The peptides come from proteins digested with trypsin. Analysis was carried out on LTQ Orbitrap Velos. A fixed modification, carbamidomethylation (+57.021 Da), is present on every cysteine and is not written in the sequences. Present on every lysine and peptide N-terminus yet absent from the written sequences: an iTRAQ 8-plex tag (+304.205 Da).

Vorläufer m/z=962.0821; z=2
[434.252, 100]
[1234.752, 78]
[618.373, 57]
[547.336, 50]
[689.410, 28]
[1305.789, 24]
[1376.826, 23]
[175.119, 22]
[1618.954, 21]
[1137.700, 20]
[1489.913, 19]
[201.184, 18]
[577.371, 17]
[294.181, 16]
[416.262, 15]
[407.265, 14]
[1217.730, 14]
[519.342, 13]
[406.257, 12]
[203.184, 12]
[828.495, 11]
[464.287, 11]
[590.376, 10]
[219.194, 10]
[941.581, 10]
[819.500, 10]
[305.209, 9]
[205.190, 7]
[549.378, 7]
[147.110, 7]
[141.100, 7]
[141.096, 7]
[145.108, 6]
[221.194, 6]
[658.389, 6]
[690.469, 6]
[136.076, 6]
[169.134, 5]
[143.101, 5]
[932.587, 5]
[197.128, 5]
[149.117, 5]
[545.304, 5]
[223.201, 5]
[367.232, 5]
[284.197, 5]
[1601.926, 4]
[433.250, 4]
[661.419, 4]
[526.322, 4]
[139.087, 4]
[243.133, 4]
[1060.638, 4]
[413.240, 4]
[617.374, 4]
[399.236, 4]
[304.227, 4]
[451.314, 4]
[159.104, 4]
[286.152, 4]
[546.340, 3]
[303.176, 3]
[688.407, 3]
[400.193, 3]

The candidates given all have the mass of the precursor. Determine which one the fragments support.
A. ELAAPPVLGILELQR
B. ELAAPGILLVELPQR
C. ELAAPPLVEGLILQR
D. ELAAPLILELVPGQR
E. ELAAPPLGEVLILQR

A (ELAAPPVLGILELQR).

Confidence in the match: 0.99
Fragment ions: 169.13 = PV-CO internal, 175.12 = y1, 197.13 = PV internal, 243.13 = LE internal, 284.20 = LGI internal, 286.15 = y2-NH3, 294.18 = PPV internal, 303.18 = y2, 367.23 = PVLG internal, 399.24 = y3-NH3, 406.26 = a1, 407.27 = PPVL internal, 413.24 = GILE internal, 416.26 = y3, 434.25 = b1, 464.29 = PPVLG internal, 519.34 = a2, 545.30 = y4, 547.34 = b2, 577.37 = PPVLGI internal, 590.38 = a3, 618.37 = b3, 658.39 = y5, 661.42 = a4, 689.41 = b4, 828.50 = y7, 941.58 = y8, 1137.70 = y10, 1217.73 = y11-NH3, 1234.75 = y11, 1305.79 = y12, 1376.83 = y13, 1489.91 = y14